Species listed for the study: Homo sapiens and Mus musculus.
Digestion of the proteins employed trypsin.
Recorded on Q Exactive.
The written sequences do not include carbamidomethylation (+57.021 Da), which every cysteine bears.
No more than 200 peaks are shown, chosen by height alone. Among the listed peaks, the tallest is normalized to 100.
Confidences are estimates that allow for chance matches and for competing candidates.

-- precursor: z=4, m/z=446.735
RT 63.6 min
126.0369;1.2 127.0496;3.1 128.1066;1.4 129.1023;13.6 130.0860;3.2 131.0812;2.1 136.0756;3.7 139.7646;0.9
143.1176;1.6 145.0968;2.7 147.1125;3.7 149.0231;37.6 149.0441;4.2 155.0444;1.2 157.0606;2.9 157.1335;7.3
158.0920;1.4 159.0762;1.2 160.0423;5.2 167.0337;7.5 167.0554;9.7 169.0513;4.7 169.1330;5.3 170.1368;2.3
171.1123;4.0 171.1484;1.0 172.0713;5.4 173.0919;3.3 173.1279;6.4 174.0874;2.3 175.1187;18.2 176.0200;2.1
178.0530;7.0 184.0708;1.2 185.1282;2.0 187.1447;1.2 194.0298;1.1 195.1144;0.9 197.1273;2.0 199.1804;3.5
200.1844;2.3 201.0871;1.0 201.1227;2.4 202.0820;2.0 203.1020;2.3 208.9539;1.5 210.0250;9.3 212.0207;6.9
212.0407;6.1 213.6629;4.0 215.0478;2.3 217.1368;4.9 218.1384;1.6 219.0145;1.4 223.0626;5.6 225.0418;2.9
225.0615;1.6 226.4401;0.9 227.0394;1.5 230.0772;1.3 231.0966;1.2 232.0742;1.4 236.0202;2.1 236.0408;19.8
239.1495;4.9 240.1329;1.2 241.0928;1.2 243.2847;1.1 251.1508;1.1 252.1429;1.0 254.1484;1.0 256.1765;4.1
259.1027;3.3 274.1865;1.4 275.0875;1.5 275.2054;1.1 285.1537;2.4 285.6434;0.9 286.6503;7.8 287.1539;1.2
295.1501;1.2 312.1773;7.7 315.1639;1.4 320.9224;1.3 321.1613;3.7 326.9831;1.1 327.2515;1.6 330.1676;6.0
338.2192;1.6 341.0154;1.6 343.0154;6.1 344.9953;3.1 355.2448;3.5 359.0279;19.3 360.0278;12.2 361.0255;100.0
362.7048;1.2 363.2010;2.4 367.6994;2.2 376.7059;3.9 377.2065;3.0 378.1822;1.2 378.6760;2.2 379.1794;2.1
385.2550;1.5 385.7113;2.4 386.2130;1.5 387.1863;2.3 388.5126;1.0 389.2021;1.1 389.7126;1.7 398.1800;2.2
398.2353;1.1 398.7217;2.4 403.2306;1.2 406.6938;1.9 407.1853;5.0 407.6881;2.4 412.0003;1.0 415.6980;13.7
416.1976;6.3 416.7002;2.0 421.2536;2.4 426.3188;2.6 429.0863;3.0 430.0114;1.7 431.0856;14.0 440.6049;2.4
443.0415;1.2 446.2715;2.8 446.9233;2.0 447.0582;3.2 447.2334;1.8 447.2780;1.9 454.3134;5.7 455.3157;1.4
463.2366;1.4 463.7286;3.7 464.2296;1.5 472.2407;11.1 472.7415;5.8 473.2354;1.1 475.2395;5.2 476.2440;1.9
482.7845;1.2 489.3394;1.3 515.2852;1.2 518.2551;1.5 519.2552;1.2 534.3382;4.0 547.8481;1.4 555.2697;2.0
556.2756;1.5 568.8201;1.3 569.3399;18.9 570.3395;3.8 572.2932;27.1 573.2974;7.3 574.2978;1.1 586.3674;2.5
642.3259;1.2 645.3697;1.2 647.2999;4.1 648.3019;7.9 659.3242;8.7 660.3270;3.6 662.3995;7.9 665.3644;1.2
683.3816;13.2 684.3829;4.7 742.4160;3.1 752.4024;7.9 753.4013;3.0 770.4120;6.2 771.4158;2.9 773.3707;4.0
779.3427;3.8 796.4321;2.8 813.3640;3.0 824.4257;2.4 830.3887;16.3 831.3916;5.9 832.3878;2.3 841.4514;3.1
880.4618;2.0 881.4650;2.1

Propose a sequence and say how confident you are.
VRVVDNSALGNSPYHR (almost certain)

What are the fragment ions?
572.2932 [y4]; 569.3399 [b5]; 175.1187 [y1]; 830.3887 [y7]; 415.6980 [y7++]; 683.3816 [b6]; 472.2407 [y8++]; 659.3242 [y5]; 752.4024 [b7-H2O]; 286.6503 [y4++]; 312.1773 [y2]; 573.2974 [y4 13C]; 416.1976 [y7++ 13C]; 770.4120 [b7]; 330.1676 [y5++]; 831.3916 [y7 13C]; 472.7415 [y8++ 13C]; 454.3134 [b4]; 475.2395 [y3]; 407.1853 [y7-NH3++]; 239.1495 [b2-NH3]; 684.3829 [b6 13C]; 256.1765 [b2]; 773.3707 [y6]; 376.7059 [b7-H2O++]; 570.3395 [b5 13C]; 136.0756 [immonium Y]; 463.7286 [y8-NH3++]; 321.1613 [y5-H2O++]; 660.3270 [y5 13C]; 355.2448 [b3]; 259.1027 [internal GNS]; 742.4160 [a7]; 841.4514 [b8]; 813.3640 [y7-NH3]; 377.2065 [b7-H2O++ 13C]; 753.4013 [b7-H2O 13C]; 771.4158 [b7 13C]; 426.3188 [a4]; 407.6881 [y7-NH3++ 13C]; 285.1537 [internal LGN]; 385.7113 [b7++]; 824.4257 [b8-NH3]; 387.1863 [y6++]; 832.3878 [y7 13C2]; 398.1800 [internal PYH]; 378.6760 [y6-NH3++]; 379.1794 [y6-NH3++ 13C]; 555.2697 [y4-NH3]; 416.7002 [y7++ 13C2]; 476.2440 [y3 13C]; 406.6938 [y7-H2O++]; 338.2192 [b3-NH3]; 327.2515 [a3]; 386.2130 [b7++ 13C]; 556.2756 [y4-NH3 13C]; 464.2296 [y8-NH3++ 13C]; 315.1639 [y8+++]; 158.0920 [y1-NH3]; 463.2366 [y8-H2O++]; 455.3157 [b4 13C]; 378.1822 [y6-H2O++]; 241.0928 [internal GNS-H2O]; 295.1501 [y2-NH3]; 287.1539 [y4++ 13C]; 574.2978 [y4 13C2]

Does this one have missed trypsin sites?
1 missed: after R2.